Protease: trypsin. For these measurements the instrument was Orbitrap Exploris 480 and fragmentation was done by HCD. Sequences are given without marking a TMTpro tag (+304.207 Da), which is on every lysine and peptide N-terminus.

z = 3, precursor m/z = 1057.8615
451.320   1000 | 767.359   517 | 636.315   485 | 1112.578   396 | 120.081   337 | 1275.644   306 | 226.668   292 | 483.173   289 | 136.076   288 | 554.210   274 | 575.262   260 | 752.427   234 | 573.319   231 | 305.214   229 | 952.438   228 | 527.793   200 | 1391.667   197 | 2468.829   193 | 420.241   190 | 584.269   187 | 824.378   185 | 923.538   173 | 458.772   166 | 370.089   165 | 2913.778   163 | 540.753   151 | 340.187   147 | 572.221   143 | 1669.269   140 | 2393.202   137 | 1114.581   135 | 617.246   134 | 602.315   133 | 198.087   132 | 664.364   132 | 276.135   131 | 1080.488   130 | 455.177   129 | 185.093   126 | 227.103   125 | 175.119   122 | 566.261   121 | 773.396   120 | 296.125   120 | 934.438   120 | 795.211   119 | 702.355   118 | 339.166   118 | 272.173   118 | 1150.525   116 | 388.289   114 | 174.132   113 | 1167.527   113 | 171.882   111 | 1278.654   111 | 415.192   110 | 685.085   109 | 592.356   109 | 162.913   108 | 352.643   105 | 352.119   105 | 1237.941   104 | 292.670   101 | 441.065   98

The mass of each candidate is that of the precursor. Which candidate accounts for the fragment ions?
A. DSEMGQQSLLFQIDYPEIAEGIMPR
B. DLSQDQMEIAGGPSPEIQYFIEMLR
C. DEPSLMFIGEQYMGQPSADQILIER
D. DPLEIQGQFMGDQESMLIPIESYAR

Option A. Matched b and y ions per candidate: 14 for A, 2 for B, 2 for C and 3 for D.

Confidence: very high
Marked peaks: 767.36 b4; 636.32 b3; 1112.58 y10; 120.08 immonium F; 1275.64 y11; 136.08 immonium Y; 573.32 y5; 305.21 whole tag; 952.44 b6; 420.24 b1; 824.38 b5; 340.19 int. PEI; 1080.49 b7; 175.12 y1; 773.40 y7; 934.44 b6-H2O; 702.36 y6; 272.17 y2; 1167.53 b8